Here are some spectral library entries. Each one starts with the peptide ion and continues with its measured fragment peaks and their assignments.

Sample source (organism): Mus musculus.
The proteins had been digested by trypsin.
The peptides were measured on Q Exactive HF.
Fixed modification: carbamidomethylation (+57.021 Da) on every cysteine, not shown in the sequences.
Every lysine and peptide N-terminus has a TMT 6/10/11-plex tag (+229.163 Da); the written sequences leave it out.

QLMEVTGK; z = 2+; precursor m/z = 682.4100
mz:104.054; i:5; assignment:imm. M
mz:110.072; i:6
mz:124.087; i:22
mz:153.103; i:5
mz:173.150; i:6
mz:175.119; i:8
mz:176.160; i:8
mz:188.160; i:9
mz:201.106; i:6
mz:229.101; i:6
mz:230.171; i:100; assignment:tag ion
mz:247.198; i:5
mz:262.184; i:42
mz:315.260; i:20
mz:330.234; i:14; assignment:a1
mz:343.255; i:22
mz:358.229; i:29; assignment:b1
mz:376.276; i:14; assignment:y1
mz:393.234; i:7
mz:433.298; i:11; assignment:y2
mz:442.248; i:16
mz:443.320; i:5; assignment:a2
mz:470.759; i:16
mz:471.314; i:15; assignment:b2
mz:490.323; i:8
mz:513.302; i:6
mz:534.346; i:13; assignment:y3
mz:602.354; i:9; assignment:b3
mz:633.416; i:6; assignment:y4
mz:703.396; i:5
mz:704.339; i:6
mz:731.398; i:18; assignment:b4
mz:732.412; i:16
mz:762.458; i:5; assignment:y5
mz:774.401; i:7
mz:830.465; i:5; assignment:b5
mz:835.382; i:7
mz:893.497; i:6; assignment:y6
mz:1006.578; i:5; assignment:y7
mz:1206.680; i:6
Match probability: 99%